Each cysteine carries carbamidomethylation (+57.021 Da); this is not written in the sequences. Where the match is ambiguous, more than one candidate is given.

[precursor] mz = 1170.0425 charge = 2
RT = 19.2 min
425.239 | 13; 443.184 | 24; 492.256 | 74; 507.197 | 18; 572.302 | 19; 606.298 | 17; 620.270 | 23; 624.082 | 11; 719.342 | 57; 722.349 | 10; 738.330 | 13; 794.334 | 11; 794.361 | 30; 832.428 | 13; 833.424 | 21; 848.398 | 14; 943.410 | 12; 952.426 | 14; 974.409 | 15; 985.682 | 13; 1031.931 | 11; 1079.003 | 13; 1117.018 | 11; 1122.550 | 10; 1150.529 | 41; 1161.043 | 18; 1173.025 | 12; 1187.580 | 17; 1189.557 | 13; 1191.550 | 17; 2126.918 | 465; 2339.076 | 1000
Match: VIPDFM(+15.99)IQGGDPTGTGMGGPGYR (strong)
Modifications: oxidation on M6; Formula: C101H155N27O33S2; Theoretical neutral mass: 2338.0722 Da; Precursor mass error: -0.8 ppm; Intensity explained: 88%; Backbone bonds with an ion: 10 of 22; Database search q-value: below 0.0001; Source protein: Peptidyl-prolyl cis-trans isomerase (Amuc_1026, B2UQW7); Protein positions: 49-71; Observed mass: 2338.070 Da
Labelled peaks: b(4) at 425.239 | y(4) at 492.256 | b(5) at 572.302 | y(6) at 606.298 | int. PDFM(+15.99)I at 620.270 | b(6) at 719.342 | y(8) at 794.361 | b(7) at 832.428 | y(10) at 952.426 | y(12) at 1150.529 | parent-H2O++ at 1161.043 | b(11) at 1189.557 | y(21) at 2126.918 | parent at 2339.076

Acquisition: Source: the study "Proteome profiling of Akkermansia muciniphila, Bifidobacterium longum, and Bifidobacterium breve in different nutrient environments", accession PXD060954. The sample derives from Akkermansia muciniphila ATCC BAA-835. Conditions of this sample: strain: ATCC BAA-835; treatment: monoculture; medium: BHI base medium; material: cell pellet; time: 24 h. The enzyme used for digestion was trypsin. Source instrument: timsTOF Pro.